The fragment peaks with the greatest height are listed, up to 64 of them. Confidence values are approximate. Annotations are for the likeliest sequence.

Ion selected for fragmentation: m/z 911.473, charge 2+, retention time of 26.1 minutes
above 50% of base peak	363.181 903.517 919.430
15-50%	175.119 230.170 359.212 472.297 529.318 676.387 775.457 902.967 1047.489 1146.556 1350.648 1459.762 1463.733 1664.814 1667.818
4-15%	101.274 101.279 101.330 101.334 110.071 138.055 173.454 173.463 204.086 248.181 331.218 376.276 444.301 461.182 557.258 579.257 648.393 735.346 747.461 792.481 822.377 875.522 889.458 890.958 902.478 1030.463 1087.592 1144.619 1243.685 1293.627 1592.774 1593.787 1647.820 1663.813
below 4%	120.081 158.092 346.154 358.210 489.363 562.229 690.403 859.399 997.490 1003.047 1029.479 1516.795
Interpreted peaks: 175.119 [y1]; 363.181 [y3]; 579.257 [y5]; 735.346 [y7]; 822.377 [y8]; 919.430 [y9]; 1047.489 [y10]; 1146.556 [y11]; 1293.627 [y12]; 1350.648 [y13]; 1463.733 [y14]; 359.212 [b1]; 472.297 [b2]; 529.318 [b3]; 676.387 [b4]; 775.457 [b5]; 903.517 [b6]; 1087.592 [b8]; 1144.619 [b9]; 1243.685 [b10]; 1459.762 [b12]; 1516.795 [b13]; 1647.820 [b14]; 158.092 [y1-NH3]; 346.154 [y3-NH3]; 461.182 [y4-NH3]; 562.229 [y5-NH3]; 1029.479 [y10-H2O]; 1030.463 [y10-NH3]; 331.218 [a1]; 444.301 [a2]; 648.393 [a4]; 747.461 [a5]; 875.522 [a6]; 902.967 [p-NH3^2]; 557.258 [PSGVTD internal]; 120.081 [F immonium]; 230.170 [tag ion]
Best candidate: [+229.1629]-ELGFVQPSGVTDGMR
Confidence: 0.99
Chemical formula: C76[13C]4H129N20[15N]O25S | Calculated monoisotopic mass: 1820.9294 Da | Explained intensity: 78% | Backbone bonds with an ion: 13 of 14 | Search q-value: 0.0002 | Measured neutral mass: 1820.931 Da

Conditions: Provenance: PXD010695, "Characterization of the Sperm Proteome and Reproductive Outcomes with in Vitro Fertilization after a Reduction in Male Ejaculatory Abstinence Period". Sample source (organism): Homo sapiens. Recorded for this sample: material: sperm from semen; clinical group: normal. Protein digestion was performed with trypsin. Which instrument and fragmentation? Orbitrap Fusion and HCD.